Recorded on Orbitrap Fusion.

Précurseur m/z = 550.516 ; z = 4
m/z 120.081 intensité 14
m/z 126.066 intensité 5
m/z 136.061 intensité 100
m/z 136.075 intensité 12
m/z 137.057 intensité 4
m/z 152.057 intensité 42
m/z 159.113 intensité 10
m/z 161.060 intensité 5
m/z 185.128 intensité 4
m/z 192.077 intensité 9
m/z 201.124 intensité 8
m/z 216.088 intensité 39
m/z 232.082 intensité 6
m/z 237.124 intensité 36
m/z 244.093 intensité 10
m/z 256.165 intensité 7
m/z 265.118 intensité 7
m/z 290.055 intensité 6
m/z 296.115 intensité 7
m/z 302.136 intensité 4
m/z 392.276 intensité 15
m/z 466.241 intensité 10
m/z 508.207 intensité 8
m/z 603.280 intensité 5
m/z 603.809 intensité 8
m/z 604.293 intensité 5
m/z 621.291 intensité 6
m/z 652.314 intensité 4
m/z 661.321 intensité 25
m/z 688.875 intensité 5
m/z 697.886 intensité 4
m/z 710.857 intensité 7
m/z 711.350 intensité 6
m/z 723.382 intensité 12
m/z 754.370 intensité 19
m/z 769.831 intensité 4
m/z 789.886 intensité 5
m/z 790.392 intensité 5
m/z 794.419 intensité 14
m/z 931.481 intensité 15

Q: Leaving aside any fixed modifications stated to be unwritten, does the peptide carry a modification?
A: Yes, it has a heavy SILAC label on R19 and a heavy SILAC label on K20.

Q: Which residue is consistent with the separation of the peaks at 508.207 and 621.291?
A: The step is 113.084; leucine or isoleucine (L/I) has residue mass 113.084 and matches it.

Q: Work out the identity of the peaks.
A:
- y3, 392.276
- y6, 723.382
- y7, 794.419
- y8, 931.481
- y8²⁺, 466.241
- y10²⁺, 603.809
- y11²⁺, 661.321
- y12²⁺, 710.857
- y13²⁺, 754.370
- y14²⁺, 789.886
- b2, 265.118
- b5, 508.207
- b6, 621.291
- y11-H2O²⁺, 652.314
- b6-H2O, 603.280
- a2, 237.124
- internal LA, 185.128
- internal GAD, 244.093
- internal SVD, 302.136
- F immonium, 120.081
- Y immonium, 136.075
- y12²⁺ M+1, 711.350
- y14²⁺ M+1, 790.392

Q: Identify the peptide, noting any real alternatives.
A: TYGADLASVDFQHASEDAR[+10.0083]K[+8.0142]
Conf.: confident, 99%
Alternatives: none

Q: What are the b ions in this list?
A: b2, b5 and b6.